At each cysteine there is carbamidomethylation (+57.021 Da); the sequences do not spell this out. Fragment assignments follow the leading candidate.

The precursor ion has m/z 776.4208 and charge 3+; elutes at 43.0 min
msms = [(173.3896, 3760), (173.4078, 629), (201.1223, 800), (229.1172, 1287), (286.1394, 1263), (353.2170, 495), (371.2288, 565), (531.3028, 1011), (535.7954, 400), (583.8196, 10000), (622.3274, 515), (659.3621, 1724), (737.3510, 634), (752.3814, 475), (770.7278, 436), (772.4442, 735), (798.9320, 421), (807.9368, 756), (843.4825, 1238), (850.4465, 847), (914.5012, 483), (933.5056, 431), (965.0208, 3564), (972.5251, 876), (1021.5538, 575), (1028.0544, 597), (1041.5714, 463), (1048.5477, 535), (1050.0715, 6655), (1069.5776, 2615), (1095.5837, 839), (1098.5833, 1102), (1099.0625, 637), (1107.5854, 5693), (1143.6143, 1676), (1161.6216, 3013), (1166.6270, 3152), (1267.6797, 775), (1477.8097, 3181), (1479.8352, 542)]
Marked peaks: 201.12 = a2 | 229.12 = b2 | 286.14 = b3 | 531.30 = y4 | 583.82 = y10²⁺ | 659.36 = y5 | 772.44 = y6 | 798.93 = y14-H2O²⁺ | 807.94 = y14²⁺ | 843.48 = y7 | 850.45 = b8 | 914.50 = y16²⁺ | 965.02 = y17²⁺ | 972.53 = y8 | 1021.55 = y18²⁺ | 1050.07 = y19²⁺ | 1069.58 = y9 | 1098.58 = y20-H2O²⁺ | 1099.06 = y20-NH3²⁺ | 1107.59 = y20²⁺ | 1143.61 = b11-H2O | 1161.62 = b11 | 1166.63 = y10 | 1267.68 = y11 | 1477.81 = y13
Call: IDGLTNVHPLTPPEAIQGWLR (99%)
Modifications: none | Calculated mass: 2326.2434 Da | Error: -1.2 ppm | Bond coverage: 15 of 20 | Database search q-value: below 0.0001 | Neutral mass: 2326.241 Da | Cleavage: one end was not made by the enzyme | Stretches of unproven order: N6-V7, P9-L10, G18-R21

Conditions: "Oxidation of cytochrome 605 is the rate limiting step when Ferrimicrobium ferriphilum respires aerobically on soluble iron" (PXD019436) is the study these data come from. In terms of species, the sample is from Ferrimicrobium acidiphilum DSM 19497. Sample conditions: run type: fraction series; strain: DSM 19497; material: cells; fraction: basic reverse phase fraction 03. Digest: trypsin. Note that the data were acquired on Orbitrap Fusion with HCD fragmentation.